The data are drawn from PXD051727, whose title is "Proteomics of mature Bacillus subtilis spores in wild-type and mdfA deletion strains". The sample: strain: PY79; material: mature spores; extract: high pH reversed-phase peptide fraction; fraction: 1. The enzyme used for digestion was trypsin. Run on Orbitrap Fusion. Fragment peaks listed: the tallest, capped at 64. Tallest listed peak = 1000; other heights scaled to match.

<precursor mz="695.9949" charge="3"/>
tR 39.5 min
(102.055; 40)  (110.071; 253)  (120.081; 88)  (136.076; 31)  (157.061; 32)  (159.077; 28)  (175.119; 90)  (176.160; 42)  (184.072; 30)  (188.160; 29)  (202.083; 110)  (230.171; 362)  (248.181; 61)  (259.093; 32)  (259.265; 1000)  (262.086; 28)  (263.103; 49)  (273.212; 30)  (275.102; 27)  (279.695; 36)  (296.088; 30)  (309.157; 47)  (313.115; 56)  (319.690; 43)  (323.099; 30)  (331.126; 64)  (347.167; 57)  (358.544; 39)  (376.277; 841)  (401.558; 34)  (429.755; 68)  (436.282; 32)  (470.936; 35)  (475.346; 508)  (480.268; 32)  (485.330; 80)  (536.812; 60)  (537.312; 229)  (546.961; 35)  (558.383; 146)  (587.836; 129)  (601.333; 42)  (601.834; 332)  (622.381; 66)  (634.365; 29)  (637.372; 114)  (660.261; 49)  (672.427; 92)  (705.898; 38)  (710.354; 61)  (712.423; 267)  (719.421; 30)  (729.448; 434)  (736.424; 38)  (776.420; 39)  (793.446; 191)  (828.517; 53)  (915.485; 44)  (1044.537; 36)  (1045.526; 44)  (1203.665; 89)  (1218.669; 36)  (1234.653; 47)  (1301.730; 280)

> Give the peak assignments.
immonium E: 102.055
immonium F: 120.081
b2-H2O: 184.072
b2: 202.083
tag ion: 230.171
b3-H2O: 313.115
b3: 331.126
y1: 376.277
y2: 475.346
y3-CH4SO: 558.383
y3: 622.381
b6: 660.261
y4-CH4SO: 672.427
y5-CH4SO: 729.448
y4: 736.424
y5-NH3: 776.420
y5: 793.446
y6-CH4SO: 828.517

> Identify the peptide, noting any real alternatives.
1) NSENNTFDASNVGNM(ox)VK(tmt) [0.99]

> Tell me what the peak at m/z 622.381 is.
m/z 622.381 is due to y3, that is, the last 3 residues (MVK), charge 1+.

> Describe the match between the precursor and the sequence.
Error -0.3 ppm vs. calculated m/z 695.9951.

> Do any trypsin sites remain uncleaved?
No, none.

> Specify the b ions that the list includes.
b2, b3 and b6.